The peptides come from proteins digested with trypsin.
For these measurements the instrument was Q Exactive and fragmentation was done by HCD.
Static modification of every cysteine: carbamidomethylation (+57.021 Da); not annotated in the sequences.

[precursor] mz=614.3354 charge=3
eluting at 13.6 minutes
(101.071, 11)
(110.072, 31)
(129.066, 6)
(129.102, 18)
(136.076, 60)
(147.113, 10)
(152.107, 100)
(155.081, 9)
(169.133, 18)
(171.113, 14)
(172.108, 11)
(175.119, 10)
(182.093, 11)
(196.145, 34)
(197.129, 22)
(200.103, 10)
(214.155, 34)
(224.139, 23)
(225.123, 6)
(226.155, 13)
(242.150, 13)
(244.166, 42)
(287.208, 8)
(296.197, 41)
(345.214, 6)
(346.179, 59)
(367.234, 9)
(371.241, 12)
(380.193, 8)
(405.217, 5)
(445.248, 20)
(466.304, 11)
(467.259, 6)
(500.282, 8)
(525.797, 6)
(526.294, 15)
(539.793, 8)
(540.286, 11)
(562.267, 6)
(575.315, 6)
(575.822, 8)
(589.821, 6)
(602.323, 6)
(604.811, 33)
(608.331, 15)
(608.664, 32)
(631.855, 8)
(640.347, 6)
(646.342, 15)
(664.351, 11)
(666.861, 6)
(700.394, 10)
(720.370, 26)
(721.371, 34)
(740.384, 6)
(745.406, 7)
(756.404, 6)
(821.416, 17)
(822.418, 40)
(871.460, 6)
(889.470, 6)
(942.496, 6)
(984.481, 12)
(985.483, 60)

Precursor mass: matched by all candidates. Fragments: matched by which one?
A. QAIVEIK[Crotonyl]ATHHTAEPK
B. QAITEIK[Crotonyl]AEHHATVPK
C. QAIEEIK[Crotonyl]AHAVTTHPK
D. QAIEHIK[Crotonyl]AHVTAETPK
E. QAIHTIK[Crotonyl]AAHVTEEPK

Chosen: D (QAIEHIK[Crotonyl]AHVTAETPK). Totals of matched b and y ions: 3 for A, 3 for B, 4 for C, 9 for D and 3 for E.

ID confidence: very strong, 99%
Peak assignments:
  101.07 a1
  110.07 imm H
  129.10 y1-H2O
  147.11 y1
  172.11 a2
  182.09 b2-H2O
  200.10 b2
  226.16 y2-H2O
  244.17 y2
  345.21 y3
  380.19 IEH internal
  539.79 b9-H2O(2+)
  540.29 b9-NH3(2+)
  562.27 b5-NH3
  575.32 y10(2+)
  589.82 b10-NH3(2+)
  608.33 precursor-H2O(3+)
  608.66 precursor-NH3(3+)
  631.86 y11(2+)
  640.35 b11-NH3(2+)
  646.34 y6
  700.39 y12(2+)
  740.38 b13-NH3(2+)
  745.41 y7
  756.40 y13-NH3(2+)
  871.46 b7-NH3
  942.50 b8-NH3